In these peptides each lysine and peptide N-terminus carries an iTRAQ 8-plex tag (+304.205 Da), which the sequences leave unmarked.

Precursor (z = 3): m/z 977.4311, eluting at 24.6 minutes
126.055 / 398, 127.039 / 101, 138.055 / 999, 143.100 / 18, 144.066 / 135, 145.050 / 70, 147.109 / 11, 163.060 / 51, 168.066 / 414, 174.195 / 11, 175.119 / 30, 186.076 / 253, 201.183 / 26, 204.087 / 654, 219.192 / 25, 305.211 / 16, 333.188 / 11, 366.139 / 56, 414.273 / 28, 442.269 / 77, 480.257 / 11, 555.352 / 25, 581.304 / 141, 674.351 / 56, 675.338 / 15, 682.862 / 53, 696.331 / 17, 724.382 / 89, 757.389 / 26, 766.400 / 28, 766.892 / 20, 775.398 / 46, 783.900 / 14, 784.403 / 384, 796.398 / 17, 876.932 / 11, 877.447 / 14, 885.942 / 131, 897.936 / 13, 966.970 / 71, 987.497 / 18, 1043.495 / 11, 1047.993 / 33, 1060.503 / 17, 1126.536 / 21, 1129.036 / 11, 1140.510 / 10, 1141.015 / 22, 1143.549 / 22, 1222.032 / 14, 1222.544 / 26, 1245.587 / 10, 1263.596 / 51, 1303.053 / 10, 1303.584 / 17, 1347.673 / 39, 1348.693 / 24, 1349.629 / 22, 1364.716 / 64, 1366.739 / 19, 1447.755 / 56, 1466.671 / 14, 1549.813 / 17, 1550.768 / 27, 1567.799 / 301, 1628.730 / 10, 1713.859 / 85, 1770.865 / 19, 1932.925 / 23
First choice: HLN(HexNAc3Hex5Fuc1)DTFSAR (90%)
Formula: C112[13C]7H192N21[15N]O62 | Mass error: -1.3 ppm | Intensity explained: 72% | Bonds covered: 7 of 8 | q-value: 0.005 | Order not fixed by the main ion series: S7-A8
Fragment matches: HexNAc fragment at 138.055, HexNAc at 204.087, HexNAc-2H2O at 168.066, Y1^2 at 784.403, Y1 at 1567.799, HexNAc-H2O at 186.076, y5 at 581.304, HexNAc fragment at 144.066, Y2^2 at 885.942, Y1+Fuc at 1713.859, b1 at 442.269, Y3^2 at 966.970, Y0 at 1364.716, HexHexNAc at 366.139, Y0^2 at 682.862, Y4^2 at 1047.993, y1 at 175.119, a1 at 414.273, b2 at 555.352, Y3 at 1932.925, y6 at 696.331, tag ion at 305.211, y4 at 480.257, y3 at 333.188

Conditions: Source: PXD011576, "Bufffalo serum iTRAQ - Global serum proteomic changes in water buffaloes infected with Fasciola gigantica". The sample is from Bos taurus. Experimental condition: material: serum; extract: abundant protein depletion (ProteoMiner), tryptic peptides. The peptides come from proteins digested with trypsin. Instrument: LTQ Orbitrap (fragmentation by HCD).